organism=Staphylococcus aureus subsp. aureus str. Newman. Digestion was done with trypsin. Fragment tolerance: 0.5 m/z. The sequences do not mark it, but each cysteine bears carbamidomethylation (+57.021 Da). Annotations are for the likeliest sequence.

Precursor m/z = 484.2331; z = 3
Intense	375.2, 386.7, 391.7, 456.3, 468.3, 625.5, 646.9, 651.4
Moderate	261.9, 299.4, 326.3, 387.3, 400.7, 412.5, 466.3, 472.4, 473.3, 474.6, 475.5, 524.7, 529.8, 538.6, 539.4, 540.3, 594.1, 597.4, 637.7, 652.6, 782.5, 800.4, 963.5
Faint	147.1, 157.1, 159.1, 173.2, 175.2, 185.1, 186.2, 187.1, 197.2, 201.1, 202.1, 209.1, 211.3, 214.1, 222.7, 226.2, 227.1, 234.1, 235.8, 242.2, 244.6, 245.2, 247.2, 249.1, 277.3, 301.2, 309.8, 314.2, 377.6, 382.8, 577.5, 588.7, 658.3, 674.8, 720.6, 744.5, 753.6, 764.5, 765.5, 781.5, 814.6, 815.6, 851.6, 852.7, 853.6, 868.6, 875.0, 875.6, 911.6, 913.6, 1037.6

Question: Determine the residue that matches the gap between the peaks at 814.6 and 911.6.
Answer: The interval measures 97.0 and matches proline (P), residue mass 97.1.

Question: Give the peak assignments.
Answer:
- 651.4: y(5)
- 456.3: y(7)++
- 391.7: b(7)-H2O++
- 646.9: y(10)++
- 375.2: y(3)
- 473.3: b(8)-H2O++
- 540.3: b(5)
- 800.4: b(7)
- 326.3: y(5)++
- 400.7: b(7)++
- 538.6: b(9)++
- 529.8: b(9)-H2O++
- 963.5: b(8)
- 911.6: y(7)
- 159.1: b(2)
- 814.6: y(6)
- 147.1: y(1)
- 815.6: y(6) isotope

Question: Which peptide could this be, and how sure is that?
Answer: GTEHDPYYLLDK
Match confidence: high
Alternatives: -

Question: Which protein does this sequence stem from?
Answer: S-formylglutathione hydrolase (estA, A0A0H3KFB7), residues 175 to 186.

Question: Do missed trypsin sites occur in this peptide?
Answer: No.

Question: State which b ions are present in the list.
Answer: b2, b5, b7, b8 and b9.